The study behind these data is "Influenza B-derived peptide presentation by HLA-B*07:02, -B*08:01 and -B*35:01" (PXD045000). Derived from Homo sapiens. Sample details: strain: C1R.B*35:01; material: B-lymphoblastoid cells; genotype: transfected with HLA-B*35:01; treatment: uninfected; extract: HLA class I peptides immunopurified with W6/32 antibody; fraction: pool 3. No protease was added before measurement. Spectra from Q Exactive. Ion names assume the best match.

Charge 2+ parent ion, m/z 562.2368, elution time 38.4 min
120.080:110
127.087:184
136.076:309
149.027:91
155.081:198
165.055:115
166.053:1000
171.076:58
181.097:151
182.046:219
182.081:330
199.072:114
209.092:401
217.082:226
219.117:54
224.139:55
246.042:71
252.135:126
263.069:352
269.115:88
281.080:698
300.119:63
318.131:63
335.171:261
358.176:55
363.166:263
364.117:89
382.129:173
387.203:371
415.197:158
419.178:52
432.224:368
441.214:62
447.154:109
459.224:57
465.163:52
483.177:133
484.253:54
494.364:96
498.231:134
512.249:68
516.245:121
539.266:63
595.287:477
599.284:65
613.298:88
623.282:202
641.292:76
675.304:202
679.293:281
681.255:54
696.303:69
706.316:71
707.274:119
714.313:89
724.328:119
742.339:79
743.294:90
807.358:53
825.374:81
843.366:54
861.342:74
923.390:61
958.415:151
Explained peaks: 166.053: y1 +M(+15.99), 281.080: y2 +D, 382.129: y3 +T, 483.177: y4 +T, 743.294: y6 +PY, 641.292: b6, 742.339: b7 +T, 958.415: b9 +TD, 217.082: y2-64, 263.069: y2-18, 318.131: y3-64, 364.117: y3-18, 419.178: y4-64, 465.163: y4-18, 679.293: y6-64, 209.092: b2-18, 363.166: b4-18, 623.282: b6-18, 724.328: b7-18, 825.374: b8-18, 613.298: a6, 127.087: int PG-28, 155.081: int PG, 252.135: int PGP, 358.176: int PPY, 415.197: int GPPY, 459.224: int PPYT, 512.249: int PGPPY, 136.076: imm(Y)
Candidate sequences: {"EPGPPYTTDM(+15.99)": 0.99}
Mods: oxidation on M10
Chemical formula: C48H70N10O19S
Share of listed intensity explained: 56%
Bond coverage: 5 of 9
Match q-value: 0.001
From protein: SWI/SNF-related matrix-associated actin-dependent regulator of chromatin subfamily A member 5 (SMARCA5, O60264)
Protein positions: 467-476
Protein's organism: Homo sapiens
Precursor neutral mass: 1122.459 Da